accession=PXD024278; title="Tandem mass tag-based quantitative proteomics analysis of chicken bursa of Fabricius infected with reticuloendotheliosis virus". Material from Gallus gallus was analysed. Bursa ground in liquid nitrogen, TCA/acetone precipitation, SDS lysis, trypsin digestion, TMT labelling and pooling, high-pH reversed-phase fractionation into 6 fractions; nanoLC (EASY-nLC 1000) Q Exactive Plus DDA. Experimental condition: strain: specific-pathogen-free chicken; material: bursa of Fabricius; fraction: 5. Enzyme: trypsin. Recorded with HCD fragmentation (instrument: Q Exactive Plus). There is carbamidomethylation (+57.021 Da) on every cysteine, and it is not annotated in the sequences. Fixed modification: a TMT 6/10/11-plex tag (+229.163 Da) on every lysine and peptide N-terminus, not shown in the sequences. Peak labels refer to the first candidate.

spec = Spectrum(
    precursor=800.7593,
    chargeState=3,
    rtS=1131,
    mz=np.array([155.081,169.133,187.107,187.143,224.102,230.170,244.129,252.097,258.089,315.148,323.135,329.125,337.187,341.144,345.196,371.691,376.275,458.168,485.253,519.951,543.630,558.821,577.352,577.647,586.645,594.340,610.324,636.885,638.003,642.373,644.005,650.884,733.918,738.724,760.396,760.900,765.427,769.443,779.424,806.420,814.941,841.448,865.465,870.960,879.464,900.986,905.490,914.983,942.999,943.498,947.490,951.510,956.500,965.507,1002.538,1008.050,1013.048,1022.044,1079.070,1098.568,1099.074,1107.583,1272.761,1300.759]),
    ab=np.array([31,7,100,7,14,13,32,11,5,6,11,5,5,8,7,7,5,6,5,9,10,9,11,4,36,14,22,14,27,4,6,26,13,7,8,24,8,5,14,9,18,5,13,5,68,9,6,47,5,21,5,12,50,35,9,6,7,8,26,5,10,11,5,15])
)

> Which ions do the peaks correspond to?
- y2, 187.107
- b11++, 879.464
- b13-H2O++, 956.500
- b12++, 914.983
- b13++, 965.507
- y3, 244.129
- internal GP, 155.081
- b15++, 1079.070
- b7++, 650.884
- b10++, 814.941
- b7, 1300.759
- b6++, 594.340
- b9++, 779.424
- tag ion, 230.170
- b16++, 1107.583
- b16-NH3++, 1099.074
- b5++, 558.821
- b14++, 1022.044
- y4-NH3, 341.144
- b1, 345.196
- b14-H2O++, 1013.048
- internal PCAE, 458.168
- a7, 1272.761
- b16-H2O++, 1098.568
- internal PC, 258.089
- internal PCA, 329.125
- b7-NH3++, 642.373

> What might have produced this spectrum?
DRKEEALPCAEATLNGPA, high, 99%

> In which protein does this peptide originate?
Protein phosphatase 6 regulatory subunit 2 (PPP6R2, A0A8V0XL34), residues 920 to 937.

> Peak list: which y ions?
y2 and y3.

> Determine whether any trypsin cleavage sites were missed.
The enzyme failed to cut after R2 and K3, giving a count of 2.

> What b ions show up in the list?
b1, b5, b6, b7, b9, b10, b11, b12, b13, b14, b15 and b16.